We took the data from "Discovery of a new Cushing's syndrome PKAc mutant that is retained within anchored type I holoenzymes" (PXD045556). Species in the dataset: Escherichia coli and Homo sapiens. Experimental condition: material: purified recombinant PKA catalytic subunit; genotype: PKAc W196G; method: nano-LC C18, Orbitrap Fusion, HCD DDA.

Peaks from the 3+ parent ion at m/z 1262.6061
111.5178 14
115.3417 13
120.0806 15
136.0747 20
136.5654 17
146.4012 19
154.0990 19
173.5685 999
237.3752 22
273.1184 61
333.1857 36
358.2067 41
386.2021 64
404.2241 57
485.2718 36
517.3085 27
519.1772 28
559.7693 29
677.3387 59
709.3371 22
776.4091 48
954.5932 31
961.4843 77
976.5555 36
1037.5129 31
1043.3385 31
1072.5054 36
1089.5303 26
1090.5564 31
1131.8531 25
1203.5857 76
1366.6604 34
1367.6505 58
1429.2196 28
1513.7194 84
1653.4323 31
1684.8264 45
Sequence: not identified
Neutral mass: 3784.796 Da